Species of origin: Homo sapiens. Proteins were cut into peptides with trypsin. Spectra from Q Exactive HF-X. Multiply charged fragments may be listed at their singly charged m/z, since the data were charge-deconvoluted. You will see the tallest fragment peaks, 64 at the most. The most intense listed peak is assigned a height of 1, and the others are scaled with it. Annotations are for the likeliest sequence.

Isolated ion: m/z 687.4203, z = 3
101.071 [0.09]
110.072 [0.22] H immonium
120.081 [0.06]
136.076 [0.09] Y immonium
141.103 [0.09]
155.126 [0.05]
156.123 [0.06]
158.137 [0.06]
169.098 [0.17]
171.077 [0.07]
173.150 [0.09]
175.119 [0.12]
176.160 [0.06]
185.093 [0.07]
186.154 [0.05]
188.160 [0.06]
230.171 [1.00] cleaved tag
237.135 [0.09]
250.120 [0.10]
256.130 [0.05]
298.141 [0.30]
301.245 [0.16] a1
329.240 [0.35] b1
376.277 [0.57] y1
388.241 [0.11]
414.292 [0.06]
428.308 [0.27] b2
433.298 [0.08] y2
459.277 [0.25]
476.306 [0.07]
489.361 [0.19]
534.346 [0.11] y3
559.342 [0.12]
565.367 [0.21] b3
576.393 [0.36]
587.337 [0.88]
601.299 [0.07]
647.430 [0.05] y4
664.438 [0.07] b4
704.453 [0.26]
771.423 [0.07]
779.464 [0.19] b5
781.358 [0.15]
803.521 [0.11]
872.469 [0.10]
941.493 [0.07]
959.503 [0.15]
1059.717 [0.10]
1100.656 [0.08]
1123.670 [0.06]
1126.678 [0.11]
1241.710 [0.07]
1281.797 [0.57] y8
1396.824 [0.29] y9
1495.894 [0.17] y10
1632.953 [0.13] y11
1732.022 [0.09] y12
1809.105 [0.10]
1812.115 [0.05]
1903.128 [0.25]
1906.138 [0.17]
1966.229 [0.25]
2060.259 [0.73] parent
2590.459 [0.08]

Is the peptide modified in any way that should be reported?
Yes. The peptide carries the following: a TMT 6/10/11-plex tag on the N-terminus, deamidation on N5, a TMT 6/10/11-plex tag on K9 and a TMT 6/10/11-plex tag on K13.

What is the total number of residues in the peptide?
It has 13 residues.

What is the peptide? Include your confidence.
1. [TMT6plex]-VVHVN[Deamidated]GYGK[TMT6plex]ITGK[TMT6plex] (confidence 0.98)

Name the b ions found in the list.
b1, b2, b3, b4 and b5.

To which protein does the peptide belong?
Dihydrolipoyl dehydrogenase, mitochondrial (DLD, P09622), residues 147 to 159.